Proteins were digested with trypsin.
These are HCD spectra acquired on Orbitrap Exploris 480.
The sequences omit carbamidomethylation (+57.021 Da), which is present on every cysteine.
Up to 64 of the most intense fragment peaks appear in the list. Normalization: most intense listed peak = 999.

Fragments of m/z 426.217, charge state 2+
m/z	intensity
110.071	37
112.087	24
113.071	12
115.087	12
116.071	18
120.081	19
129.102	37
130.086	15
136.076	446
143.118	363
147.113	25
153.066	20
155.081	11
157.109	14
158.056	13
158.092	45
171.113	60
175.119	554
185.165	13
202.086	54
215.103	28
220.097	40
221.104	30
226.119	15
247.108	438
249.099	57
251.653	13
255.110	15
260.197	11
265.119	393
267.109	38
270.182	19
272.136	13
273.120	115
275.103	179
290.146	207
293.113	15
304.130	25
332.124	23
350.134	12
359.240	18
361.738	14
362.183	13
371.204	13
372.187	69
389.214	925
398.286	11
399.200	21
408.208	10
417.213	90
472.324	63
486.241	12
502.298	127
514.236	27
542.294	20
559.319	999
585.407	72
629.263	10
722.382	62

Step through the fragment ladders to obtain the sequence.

Converting the precursor at m/z 426.217 (2+) to neutral mass gives 850.419 Da.

The y ions, taken from the C-terminus, build up from water plus a proton (19.018):
y1 175.119: +156.101 = R
y2 290.146: +115.027 = D
y3 389.214: +99.068 = V
y4 502.298: +113.084 = L/I
y5 559.319: +57.021 = G
y6 722.382: +163.063 = Y
Difference between MH+ and the last y ion: 129.04 = E

Start at 1.007 (a proton) and follow the b series from the N-terminus:
b2 293.113: +292.106 = a gap consistent with E + Y
b3 350.134: +57.021 = G

The assignment is EYGIVDR, and calculation gives its mass as 850.418 Da. The mass differences alone cannot distinguish L from I.

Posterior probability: 99%
Marked peaks: y5 (559.32); y3 (389.21); y1 (175.12); Imm-Y (136.08); a2 (265.12); int GI-CO (143.12); y2 (290.15); b2-H2O (275.10); y4 (502.30); y2-NH3 (273.12); parent-H2O++ (417.21); y3-NH3 (372.19); y6 (722.38); int GI (171.11); y1-NH3 (158.09); int VD (215.10); Imm-R-NH3 (112.09); b3-H2O (332.12); y5-NH3 (542.29); int GIV (270.18); b2 (293.11); y1-H2O (157.11); y2-H2O (272.14); y3-H2O (371.20); y4++ (251.65); b3 (350.13)